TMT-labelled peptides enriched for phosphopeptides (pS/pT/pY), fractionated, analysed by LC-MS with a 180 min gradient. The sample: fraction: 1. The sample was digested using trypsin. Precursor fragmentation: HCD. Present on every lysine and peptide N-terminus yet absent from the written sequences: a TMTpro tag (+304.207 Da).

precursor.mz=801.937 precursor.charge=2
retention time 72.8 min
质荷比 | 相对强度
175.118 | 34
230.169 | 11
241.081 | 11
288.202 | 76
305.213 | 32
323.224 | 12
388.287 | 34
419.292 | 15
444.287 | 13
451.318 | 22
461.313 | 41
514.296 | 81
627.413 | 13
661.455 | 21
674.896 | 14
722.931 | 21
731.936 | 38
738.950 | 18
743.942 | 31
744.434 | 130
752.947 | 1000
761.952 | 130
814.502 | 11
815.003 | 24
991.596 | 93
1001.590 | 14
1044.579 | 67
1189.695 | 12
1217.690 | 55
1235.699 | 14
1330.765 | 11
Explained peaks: {"y1": 175.12, "y2": 288.20, "whole tag": 305.21, "b1": 461.31, "y4": 514.30, "precursor-H3PO4++": 752.95, "b7-H3PO4": 991.60, "y10-H3PO4": 1044.58, "b9-H3PO4": 1217.69, "b10-H3PO4": 1330.77}
Candidate: RPGPPLS[Phospho]PEIR
How sure: likely, 70%
Other possibilities: something unlisted (long shot, 30%)